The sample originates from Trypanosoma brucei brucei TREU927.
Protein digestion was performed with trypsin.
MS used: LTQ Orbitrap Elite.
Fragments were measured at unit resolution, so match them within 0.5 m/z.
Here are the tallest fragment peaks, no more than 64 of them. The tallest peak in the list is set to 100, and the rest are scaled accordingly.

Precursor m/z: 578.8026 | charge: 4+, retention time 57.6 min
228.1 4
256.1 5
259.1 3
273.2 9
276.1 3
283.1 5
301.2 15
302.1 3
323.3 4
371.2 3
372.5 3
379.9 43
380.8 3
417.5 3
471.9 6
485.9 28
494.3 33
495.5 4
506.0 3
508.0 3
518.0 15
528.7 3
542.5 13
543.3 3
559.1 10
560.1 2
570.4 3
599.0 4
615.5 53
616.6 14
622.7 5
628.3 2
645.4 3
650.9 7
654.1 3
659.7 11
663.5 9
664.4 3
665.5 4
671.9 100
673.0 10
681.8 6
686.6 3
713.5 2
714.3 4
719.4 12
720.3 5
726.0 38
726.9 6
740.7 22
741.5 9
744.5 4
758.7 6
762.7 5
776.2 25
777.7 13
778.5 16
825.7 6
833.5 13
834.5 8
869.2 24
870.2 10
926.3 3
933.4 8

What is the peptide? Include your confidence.
HYFQSVAHILENDLNSLRR
Match probability: 0.99

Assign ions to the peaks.
273.2 = a2; 301.2 = b2; 379.9 = y6^2; 485.9 = b8^2; 494.3 = y12^3 or y8^2; 518.0 = y13^3; 542.5 = b9^2; 559.1 = y9^2; 599.0 = b10^2; 615.5 = y10^2; 663.5 = b5 or b11^2; 671.9 = y11^2; 726.0 = y18^3; 740.7 = y12^2; 744.5 = b6-H2O; 758.7 = y6; 776.2 = y13^2; 777.7 = b13^2; 833.5 = b7; 869.2 = y15^2

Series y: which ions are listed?
y6, y9, y10, y11, y12, y13, y15 and y18.

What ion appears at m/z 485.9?
The signal at m/z 485.9 is annotated b8^2: the first 8 residues (HYFQSVAH), charge 2+.